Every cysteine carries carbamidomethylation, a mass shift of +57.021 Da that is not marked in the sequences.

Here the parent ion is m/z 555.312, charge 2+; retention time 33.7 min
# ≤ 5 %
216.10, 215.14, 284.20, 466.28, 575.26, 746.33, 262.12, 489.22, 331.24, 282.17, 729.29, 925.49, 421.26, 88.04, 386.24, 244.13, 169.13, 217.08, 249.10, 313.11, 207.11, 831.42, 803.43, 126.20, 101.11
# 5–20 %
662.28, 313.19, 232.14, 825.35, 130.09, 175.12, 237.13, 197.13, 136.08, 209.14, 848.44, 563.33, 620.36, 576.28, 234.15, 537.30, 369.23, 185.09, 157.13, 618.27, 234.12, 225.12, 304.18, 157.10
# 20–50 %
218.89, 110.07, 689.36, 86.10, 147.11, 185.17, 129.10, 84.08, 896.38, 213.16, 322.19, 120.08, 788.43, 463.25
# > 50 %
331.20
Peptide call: ALHVIQESGR - 90%
PTMs: none | Elemental formula: C47H80N16O15 | Share of listed intensity explained: 27% | Bond coverage: 6 of 9 | Stretches of unproven order: A1-L2, Q6-S8
Peak annotations: 110.07 is imm H, 689.36 is y(6), 86.10 is imm L/I, 322.19 is b(3), 788.43 is y(7), 463.25 is y(8)^2, 232.14 is y(2), 175.12 is y(1), 576.28 is y(5), 157.13 is a(2), 304.18 is b(3)-18, 925.49 is y(8), 421.26 is b(4)
Probably mixed in: NFNNGPPPPR, charge 2, m/z 555.28; its peaks: 262.12 is b(2), 369.23 is y(3), 466.28 is y(4), 563.33 is y(5), 620.36 is y(6), 848.44 is y(8)

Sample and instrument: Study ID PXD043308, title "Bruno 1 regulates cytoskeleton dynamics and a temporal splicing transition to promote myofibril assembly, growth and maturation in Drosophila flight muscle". The biological source of the sample is Drosophila melanogaster. Conditions of this sample: material: flight muscle. The protein sample was treated with trypsin for digestion. These are HCD spectra acquired on Q Exactive HF.